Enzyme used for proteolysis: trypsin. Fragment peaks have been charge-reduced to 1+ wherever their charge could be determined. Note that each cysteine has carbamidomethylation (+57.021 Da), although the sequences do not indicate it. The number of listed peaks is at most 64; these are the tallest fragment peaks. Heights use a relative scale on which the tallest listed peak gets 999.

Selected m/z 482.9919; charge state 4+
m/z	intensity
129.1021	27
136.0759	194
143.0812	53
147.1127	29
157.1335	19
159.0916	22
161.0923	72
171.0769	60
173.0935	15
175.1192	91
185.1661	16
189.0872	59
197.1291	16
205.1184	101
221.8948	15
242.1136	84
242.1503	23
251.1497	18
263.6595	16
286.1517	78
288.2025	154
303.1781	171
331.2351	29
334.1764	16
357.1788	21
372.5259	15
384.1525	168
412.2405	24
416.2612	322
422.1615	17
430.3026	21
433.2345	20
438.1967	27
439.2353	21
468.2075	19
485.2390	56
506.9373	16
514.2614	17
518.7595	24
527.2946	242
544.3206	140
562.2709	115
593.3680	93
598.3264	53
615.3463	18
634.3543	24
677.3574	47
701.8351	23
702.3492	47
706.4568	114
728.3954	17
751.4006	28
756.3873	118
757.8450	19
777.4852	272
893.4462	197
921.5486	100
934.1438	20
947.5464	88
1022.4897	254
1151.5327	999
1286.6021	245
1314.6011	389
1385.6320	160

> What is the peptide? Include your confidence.
DRIEELHEEYAQLQR
P(correct): 0.99
Competing matches: none close

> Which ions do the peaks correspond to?
imm. Y 136.0759, y1 175.1192, int. QL 242.1503, int. LH 251.1497, y2-NH3 286.1517, y2 303.1781, y3 416.2612, b4 514.2614, y8^2 518.7595, y4-NH3 527.2946, y4 544.3206, y5-NH3 598.3264, a6 728.3954, b6 756.3873, b7 893.4462, b8 1022.4897, b9 1151.5327, a10 1286.6021, b10 1314.6011, b11 1385.6320

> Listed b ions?
b4, b6, b7, b8, b9, b10 and b11.

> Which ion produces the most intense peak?
It is b9 at m/z 1151.5327: the first 9 residues (DRIEELHEE), charge 1+.

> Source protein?
Leucine-rich repeat flightless-interacting protein 2 (LOC118267116, A0A9R0EIH4, Spodoptera frugiperda), residues 242 to 256; the same sequence is also encoded elsewhere (other genes: 2).